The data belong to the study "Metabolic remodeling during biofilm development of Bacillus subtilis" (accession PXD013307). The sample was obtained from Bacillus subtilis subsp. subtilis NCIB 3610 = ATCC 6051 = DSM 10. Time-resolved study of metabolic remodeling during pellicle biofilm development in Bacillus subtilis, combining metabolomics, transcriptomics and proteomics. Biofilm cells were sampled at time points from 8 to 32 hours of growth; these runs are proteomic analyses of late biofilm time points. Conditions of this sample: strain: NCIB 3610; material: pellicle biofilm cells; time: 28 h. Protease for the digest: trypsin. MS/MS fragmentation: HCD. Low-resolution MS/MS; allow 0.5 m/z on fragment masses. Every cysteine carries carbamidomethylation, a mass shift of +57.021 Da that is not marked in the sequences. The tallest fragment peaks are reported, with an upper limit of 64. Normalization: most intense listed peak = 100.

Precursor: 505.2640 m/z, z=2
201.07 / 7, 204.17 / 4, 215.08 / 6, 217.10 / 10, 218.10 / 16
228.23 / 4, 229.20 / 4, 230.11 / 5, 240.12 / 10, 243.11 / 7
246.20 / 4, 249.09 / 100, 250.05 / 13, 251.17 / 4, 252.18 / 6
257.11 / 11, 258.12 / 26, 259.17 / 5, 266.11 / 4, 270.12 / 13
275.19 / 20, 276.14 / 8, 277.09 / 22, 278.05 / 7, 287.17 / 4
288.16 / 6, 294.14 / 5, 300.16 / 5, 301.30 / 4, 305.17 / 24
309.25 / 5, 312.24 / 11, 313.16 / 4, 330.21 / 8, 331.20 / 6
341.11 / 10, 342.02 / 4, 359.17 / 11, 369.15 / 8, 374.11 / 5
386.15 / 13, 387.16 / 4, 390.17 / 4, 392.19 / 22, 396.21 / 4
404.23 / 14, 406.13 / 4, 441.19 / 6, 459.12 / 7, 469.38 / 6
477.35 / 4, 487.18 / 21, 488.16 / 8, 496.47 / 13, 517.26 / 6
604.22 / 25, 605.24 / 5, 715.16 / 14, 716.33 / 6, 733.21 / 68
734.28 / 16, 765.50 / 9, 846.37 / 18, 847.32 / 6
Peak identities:
  249.09 a2+
  257.11 y2-H2O+
  258.12 y2-NH3+
  275.19 y2+
  277.09 b2+
  386.15 y3-H2O+
  404.23 y3+
  406.13 b3+
  496.47 precursor-H2O++
  517.26 y4+
  604.22 y5+
  605.24 y5+ 13C
  733.21 y6+
  734.28 y6+ 13C
  846.37 y7+
  847.32 y7+ 13C
Ranking:
1. YLESIEQK, probability 0.99
Monoisotopic mass: 1008.5128 Da
Mass error: +0.7 ppm
Share of listed intensity explained: 50%
Cleavages seen: 6 of 7
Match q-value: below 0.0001
Protein match: Proline-responsive transcriptional activator PutR (putR, P94393)
Position in protein: 317-324
Protein's organism: Bacillus subtilis
Precursor neutral mass: 1008.513 Da
Order not shown by the fragments: Q7-K8